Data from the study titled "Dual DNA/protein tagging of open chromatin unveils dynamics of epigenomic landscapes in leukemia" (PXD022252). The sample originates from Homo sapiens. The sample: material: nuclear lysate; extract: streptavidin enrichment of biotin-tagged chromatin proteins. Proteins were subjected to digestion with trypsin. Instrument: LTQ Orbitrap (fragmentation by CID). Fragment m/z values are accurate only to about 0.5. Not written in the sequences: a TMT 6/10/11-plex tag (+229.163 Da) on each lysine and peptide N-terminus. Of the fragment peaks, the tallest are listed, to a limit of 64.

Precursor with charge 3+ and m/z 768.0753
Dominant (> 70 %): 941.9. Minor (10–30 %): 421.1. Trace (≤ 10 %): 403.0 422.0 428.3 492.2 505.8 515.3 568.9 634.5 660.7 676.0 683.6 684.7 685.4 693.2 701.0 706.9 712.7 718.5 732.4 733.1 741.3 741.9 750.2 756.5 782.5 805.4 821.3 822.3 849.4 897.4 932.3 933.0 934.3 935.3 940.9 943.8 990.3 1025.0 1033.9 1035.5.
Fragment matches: 421.1 -> y4, 492.2 -> y5 +A, 693.2 -> y7 +SN, 821.3 -> y8 +Q, 1035.5 -> y10 +TL, 897.4 -> b7, 634.5 -> b11^2, 941.9 -> b17^2, 568.9 -> b10-H2O^2, 676.0 -> b12-H2O^2, 732.4 -> b13-H2O^2, 422.0 -> y4 M+1, 822.3 -> y8 M+1
Ranking:
1. VVSPGIDLSGLTLQSNAPSSM, 90%
PTMs: only the fixed ones; Monoisotopic mass: 2301.2089 Da; Explained intensity: 69%; Cleavages seen: 6 of 20; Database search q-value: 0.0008; Species: Homo sapiens; Observed mass: 2301.204 Da; Cleavage: one end was not made by the enzyme